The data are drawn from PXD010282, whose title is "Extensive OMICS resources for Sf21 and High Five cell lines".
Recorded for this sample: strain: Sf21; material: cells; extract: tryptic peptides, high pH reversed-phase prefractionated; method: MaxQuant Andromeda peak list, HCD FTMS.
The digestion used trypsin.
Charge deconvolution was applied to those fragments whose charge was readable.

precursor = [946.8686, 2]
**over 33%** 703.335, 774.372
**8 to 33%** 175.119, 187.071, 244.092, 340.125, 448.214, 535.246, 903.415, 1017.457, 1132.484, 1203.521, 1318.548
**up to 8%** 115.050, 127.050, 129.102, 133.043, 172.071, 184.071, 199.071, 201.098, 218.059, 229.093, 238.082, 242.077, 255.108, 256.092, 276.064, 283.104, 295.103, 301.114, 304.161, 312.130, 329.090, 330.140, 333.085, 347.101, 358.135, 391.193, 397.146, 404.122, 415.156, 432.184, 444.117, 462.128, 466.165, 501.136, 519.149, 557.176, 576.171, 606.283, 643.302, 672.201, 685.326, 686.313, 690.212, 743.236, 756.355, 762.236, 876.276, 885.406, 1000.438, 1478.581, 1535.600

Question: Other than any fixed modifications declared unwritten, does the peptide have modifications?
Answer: Yes. What should be reported: carbamidomethylation on C7.

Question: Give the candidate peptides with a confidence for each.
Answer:
- GGGGEGC[Carbamidomethyl]DADNEAPASGSER (0.99)

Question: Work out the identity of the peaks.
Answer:
175.119  y1
304.161  y2
391.193  y3
448.214  y4
535.246  y5
606.283  y6
703.335  y7
774.372  y8
903.415  y9
1017.457  y10
1132.484  y11
1203.521  y12
1318.548  y13
1478.581  y14
1535.600  y15
115.050  b2
172.071  b3
229.093  b4
358.135  b5
415.156  b6
690.212  b8
876.276  b10
685.326  y7-18
686.313  y7-17
756.355  y8-18
885.406  y9-18
1000.438  y10-17
340.125  b5-18
397.146  b6-18
557.176  b7-18
672.201  b8-18
743.236  b9-18
201.098  a4
330.140  a5
187.071  internal GE
218.059  internal GC[Carbamidomethyl]
244.092  internal NE
276.064  internal C[Carbamidomethyl]D
301.114  internal ADN
329.090  internal EGC[Carbamidomethyl]-18
333.085  internal GC[Carbamidomethyl]D
347.101  internal EGC[Carbamidomethyl]
404.122  internal GEGC[Carbamidomethyl]
462.128  internal EGC[Carbamidomethyl]D
133.043  Imm-C(cam)

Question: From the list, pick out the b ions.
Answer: b2, b3, b4, b5, b6, b8 and b10.

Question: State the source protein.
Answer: Protein phosphatase 1 regulatory subunit 12B isoform X1 (LOC118266750, A0A9R0D0Q1, Spodoptera frugiperda), residues 774 to 793.

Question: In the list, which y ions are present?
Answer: y1, y2, y3, y4, y5, y6, y7, y8, y9, y10, y11, y12, y13, y14 and y15.

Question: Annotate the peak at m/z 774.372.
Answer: Peak m/z 774.372 -> y8: the last 8 residues (APASGSER), charge 1+.